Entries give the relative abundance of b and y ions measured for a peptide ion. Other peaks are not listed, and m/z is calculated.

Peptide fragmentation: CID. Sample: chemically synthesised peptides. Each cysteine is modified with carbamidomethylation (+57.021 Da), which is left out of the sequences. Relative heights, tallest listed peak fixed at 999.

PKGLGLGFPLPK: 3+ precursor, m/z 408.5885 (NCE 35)
147.113 20 y1
179.128 3 y3++
226.155 58 b2
227.655 251 y4++
244.166 156 y2
283.687 120 b6++
301.189 106 y5++
312.197 21 b7++
329.700 65 y6++
357.250 50 y3
385.732 281 b8++
386.242 281 y7++
396.261 40 b4
414.753 2 y8++
434.258 18 b9++
453.282 61 b5
454.302 999 y4
471.295 8 y9++
490.800 40 b10++
499.805 50 y10++
539.326 24 b11++
563.853 41 y11++
566.366 163 b6
601.371 102 y5
623.388 74 b7
658.392 383 y6
770.456 94 b8
771.476 37 y7
828.498 4 y8
867.509 3 b9
941.582 1 y9
980.593 2 b10
998.603 1 y10

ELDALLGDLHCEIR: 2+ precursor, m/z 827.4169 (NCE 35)
243.134 9 b2
288.203 68 y2
358.161 27 b3
417.246 26 y3
429.198 63 b4
471.727 16 y7++
500.237 19 y8++
539.282 8 b10++
542.282 142 b5
556.779 44 y9++
577.276 186 y4
613.322 59 y10++
619.298 6 b11++
648.840 268 y11++
655.366 84 b6
706.354 140 y12++
712.388 35 b7
714.335 293 y5
740.361 4 b13++
762.896 54 y13++
940.499 49 b9
942.446 153 y7
999.468 999 y8
1077.557 114 b10
1112.552 571 y9
1225.636 110 y10
1237.588 30 b11
1296.673 20 y11
1366.631 107 b12
1411.700 21 y12
1479.715 72 b13
1524.784 1 y13

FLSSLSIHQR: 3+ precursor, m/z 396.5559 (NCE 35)
152.092 1 y2++
175.119 3 y1
220.622 4 y3++
261.160 116 b2
277.164 2 y4++
303.178 11 y2
320.680 13 y5++
348.192 8 b3
377.222 24 y6++
420.738 33 y7++
435.224 1 b4
440.236 11 y3
443.245 1 b8++
464.254 999 y8++
520.796 67 y9++
548.308 1 b5
553.320 3 y4
635.340 1 b6
640.353 12 y5
748.424 1 b7
753.437 2 y6
840.469 1 y7

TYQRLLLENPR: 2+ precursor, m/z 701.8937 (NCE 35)
265.118 25 b2
272.172 220 y2
371.216 2 y6++
386.215 679 y3
388.227 6 b6++
393.177 17 b3
505.809 47 y8++
509.290 15 b8++
515.257 238 y4
549.278 229 b4
566.311 18 b9++
569.838 74 y9++
614.838 25 b10++
628.341 426 y5
662.362 145 b5
741.425 459 y6
775.446 201 b6
854.509 623 y7
888.530 237 b7
1010.611 5 y8
1017.573 999 b8
1131.616 550 b9
1138.669 2 y9
1228.668 84 b10

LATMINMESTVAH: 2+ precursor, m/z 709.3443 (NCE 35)
227.114 33 y2
286.176 97 b3
322.156 1 y6++
326.182 60 y3
387.676 1 y7++
417.217 107 b4
427.230 92 y4
501.240 38 y9++
514.262 289 y5
530.301 153 b5
566.760 39 y10++
617.284 566 y11++
643.305 358 y6
644.344 173 b6
652.802 40 y12++
774.345 278 y7
775.384 187 b7
888.388 999 y8
904.427 82 b8
991.459 37 b9
1001.472 496 y9
1092.506 30 b10
1132.513 151 y10
1191.575 14 b11
1233.560 116 y11
1262.612 33 b12
1304.597 7 y12

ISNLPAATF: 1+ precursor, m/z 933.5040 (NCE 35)
315.166 11 b3
338.171 15 y3
409.208 3 y4
428.250 51 b4
506.261 999 y5
525.303 32 b5
596.340 106 b6
619.345 93 y6
667.377 430 b7
733.388 218 y7
768.425 414 b8
820.420 26 y8

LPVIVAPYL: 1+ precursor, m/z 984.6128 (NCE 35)
295.165 15 y2
310.213 89 b3
392.218 144 y3
423.297 59 b4
463.255 133 y4
522.365 177 b5
562.324 47 y5
593.402 999 b6
675.408 43 y6
690.455 38 b7
774.476 6 y7
853.518 195 b8
871.529 28 y8

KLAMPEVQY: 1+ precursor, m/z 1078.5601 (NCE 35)
310.140 10 y2
313.223 3 b3
409.208 82 y3
444.264 82 b4
538.251 11 y4
541.317 22 b5
635.304 999 y5
670.359 184 b6
766.344 254 y6
769.428 713 b7
837.381 32 y7
897.486 693 b8
950.465 51 y8

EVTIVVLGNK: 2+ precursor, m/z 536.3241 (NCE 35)
229.118 66 b2
261.156 35 y2
315.203 3 y6++
318.177 389 y3
330.166 34 b3
371.745 23 y7++
422.269 87 y8++
431.261 535 y4
443.250 70 b4
530.330 535 y5
542.318 24 b5
629.398 999 y6
641.387 99 b6
742.482 124 y7
754.471 115 b7
811.492 34 b8
843.530 382 y8
925.535 17 b9
942.598 2 y9

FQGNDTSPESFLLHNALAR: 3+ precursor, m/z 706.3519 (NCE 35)
246.156 2 y2
276.134 76 b2
333.156 11 b3
341.193 7 y6++
359.240 2 y3
397.735 9 y7++
430.277 8 y4
447.199 7 b4
454.277 4 y8++
527.811 9 y9++
544.320 21 y5
562.226 26 b5
571.327 19 y10++
635.849 5 y11++
663.273 10 b6
681.379 40 y6
684.375 60 y12++
727.891 114 y13++
750.305 4 b7
778.415 143 y14++
787.368 4 b14++
794.463 17 y7
835.928 77 y15++
844.389 2 b15++
847.358 1 b8
879.908 3 b16++
892.950 77 y16++
907.547 9 y8
921.461 999 y17++
936.450 2 b17++
971.968 2 b18++
1054.616 3 y9
1063.433 1 b10
1141.648 2 y10
1210.501 3 b11
1270.690 1 y11
1323.585 2 b12
1367.743 4 y12
1436.669 1 b13
1454.775 1 y13

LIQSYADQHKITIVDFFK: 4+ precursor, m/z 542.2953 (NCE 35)
221.128 3 y3++
227.175 348 b2
294.181 9 y2
328.176 25 y5++
355.234 84 b3
384.718 18 y6++
395.540 11 b10+++
416.576 6 y10+++
433.235 23 b11+++
435.242 21 y7++
441.250 75 y3
442.266 51 b4
459.263 154 y11+++
466.917 29 b12+++
491.784 13 y8++
497.605 23 y12+++
504.612 52 b13+++
521.284 72 y13+++
528.759 65 b9++
537.635 3 b14+++
556.277 122 y4
575.977 153 b15+++
592.807 9 b10++
605.329 999 b5
624.361 35 y10++
649.349 49 b11++
655.345 112 y5
676.366 19 b6
685.030 259 y17+++
688.390 92 y11++
699.872 19 b12++
745.904 36 y12++
756.414 107 b13++
768.429 29 y6
781.422 59 y13++
791.393 39 b7
805.949 6 b14++
862.954 36 y14++
863.462 62 b15++
869.477 52 y7
919.452 3 b8
936.996 6 b16++
970.499 6 y16++
982.561 19 y8
1056.511 1 b9
1110.656 3 y9
1184.606 1 b10

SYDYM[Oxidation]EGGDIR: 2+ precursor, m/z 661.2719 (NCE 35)
251.103 224 b2
259.140 1 y5++
288.203 484 y2
366.130 385 b3
397.179 67 y7++
403.230 90 y3
460.251 118 y4
478.711 108 y8++
517.273 550 y5
529.193 123 b4
536.224 338 y9++
617.756 90 y10++
646.315 578 y6
676.228 134 b5
793.351 618 y7
805.271 197 b6
862.292 63 b7
919.314 32 b8
956.414 472 y8
1034.341 366 b9
1071.441 999 y9
1147.425 92 b10